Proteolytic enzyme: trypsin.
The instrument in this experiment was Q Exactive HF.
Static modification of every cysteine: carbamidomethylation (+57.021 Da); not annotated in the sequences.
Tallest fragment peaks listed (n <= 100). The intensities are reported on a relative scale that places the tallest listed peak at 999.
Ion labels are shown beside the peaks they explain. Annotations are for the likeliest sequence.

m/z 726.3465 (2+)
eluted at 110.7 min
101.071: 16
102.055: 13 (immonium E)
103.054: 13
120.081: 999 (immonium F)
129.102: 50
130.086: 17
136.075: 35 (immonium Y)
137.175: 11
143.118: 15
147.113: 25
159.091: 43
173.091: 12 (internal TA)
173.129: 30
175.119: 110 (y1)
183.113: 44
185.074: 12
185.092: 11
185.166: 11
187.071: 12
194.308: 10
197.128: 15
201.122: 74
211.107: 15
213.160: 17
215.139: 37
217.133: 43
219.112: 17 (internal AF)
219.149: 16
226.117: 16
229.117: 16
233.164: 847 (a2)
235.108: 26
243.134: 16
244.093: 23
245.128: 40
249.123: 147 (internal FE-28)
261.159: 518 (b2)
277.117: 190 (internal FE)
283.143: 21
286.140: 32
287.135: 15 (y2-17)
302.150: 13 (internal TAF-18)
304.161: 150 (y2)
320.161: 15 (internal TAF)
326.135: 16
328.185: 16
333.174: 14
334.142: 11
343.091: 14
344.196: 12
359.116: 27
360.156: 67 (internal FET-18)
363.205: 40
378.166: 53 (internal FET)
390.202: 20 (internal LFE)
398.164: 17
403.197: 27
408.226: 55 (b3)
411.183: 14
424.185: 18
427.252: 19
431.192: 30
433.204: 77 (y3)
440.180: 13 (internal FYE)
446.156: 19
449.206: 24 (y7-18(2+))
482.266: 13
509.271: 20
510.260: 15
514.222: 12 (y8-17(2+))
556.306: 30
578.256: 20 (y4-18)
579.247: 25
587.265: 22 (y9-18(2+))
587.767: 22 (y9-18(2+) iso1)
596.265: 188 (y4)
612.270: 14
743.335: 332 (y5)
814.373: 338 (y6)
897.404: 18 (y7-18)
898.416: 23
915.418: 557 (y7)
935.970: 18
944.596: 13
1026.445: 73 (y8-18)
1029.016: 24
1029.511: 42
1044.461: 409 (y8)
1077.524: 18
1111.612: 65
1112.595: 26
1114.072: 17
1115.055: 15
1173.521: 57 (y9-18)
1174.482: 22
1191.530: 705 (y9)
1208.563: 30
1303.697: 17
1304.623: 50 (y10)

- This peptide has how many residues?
  Peptide length = 11 residues.

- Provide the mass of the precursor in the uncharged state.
  Multiplying (m/z − 1.00728) by 2 gives a neutral mass of 1450.678 Da.

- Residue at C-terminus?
  It is arginine (R).

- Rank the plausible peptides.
  FLFETAFYEER
Confidence in the match: 99%

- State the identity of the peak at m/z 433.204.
  The ion at m/z 433.204 is y3, corresponding to the last 3 residues (EER), charge 1+.

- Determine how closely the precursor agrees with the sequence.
  The error is +1.1 ppm, given a calculated m/z of 726.3457.

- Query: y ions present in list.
  y1, y2, y3, y4, y5, y6, y7, y8, y9 and y10.

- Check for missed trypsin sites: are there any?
  No missed cleavages.